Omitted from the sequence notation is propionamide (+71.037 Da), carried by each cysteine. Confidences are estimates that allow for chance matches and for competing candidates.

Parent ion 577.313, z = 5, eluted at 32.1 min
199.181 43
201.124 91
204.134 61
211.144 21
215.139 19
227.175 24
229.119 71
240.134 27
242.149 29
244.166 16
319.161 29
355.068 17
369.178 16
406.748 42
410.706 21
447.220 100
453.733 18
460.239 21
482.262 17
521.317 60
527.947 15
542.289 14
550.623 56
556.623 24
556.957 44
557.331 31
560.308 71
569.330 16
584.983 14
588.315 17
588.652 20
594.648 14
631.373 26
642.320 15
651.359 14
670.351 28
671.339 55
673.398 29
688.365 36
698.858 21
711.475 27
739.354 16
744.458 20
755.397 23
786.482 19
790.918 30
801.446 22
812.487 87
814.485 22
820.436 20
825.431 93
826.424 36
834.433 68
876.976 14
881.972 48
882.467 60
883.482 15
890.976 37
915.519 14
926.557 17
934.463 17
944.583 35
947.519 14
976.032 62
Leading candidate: SRPHENVVVSPHGIASILGMLQLGADGK 99%
Mods: none
Bonds covered: 16 of 27
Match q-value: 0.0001
Source protein: Glia-derived nexin (Serpine2, Q07235)
Peak identities: 204.13 y_2; 319.16 y_3; 447.22 y_5; 560.31 y_6; 688.37 y_7; 801.45 y_8; 410.71 b_7(2+); 460.24 b_8(2+); 670.35 b_12(2+); 698.86 b_13(2+); 755.40 b_14(2+); 790.92 b_15(2+); 834.43 b_16(2+); 556.62 b_16(3+); 890.98 b_17(2+); 947.52 b_18(2+); 976.03 b_19(2+); 542.29 y_6-H2O; 671.34 y_7-NH3; 825.43 b_16-H2O(2+); 881.97 b_17-H2O(2+); 882.47 b_17-NH3(2+); 199.18 int. IL-CO; 201.12 int. SI; 227.18 int. IL; 242.15 int. LQ; 556.96 b_16(3+) 13C

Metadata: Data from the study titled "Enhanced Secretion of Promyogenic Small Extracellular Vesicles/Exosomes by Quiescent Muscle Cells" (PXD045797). Sample organism: Mus musculus. Recorded for this sample: strain: C2C12A2 myoblast subclone; material: small extracellular vesicles (exosomes) from culture supernatant; extract: ultracentrifugation exosome pellet, SDS-PAGE in-gel trypsin digest. Enzyme: trypsin. Mass spectrometer Orbitrap Exploris 240, fragmentation HCD.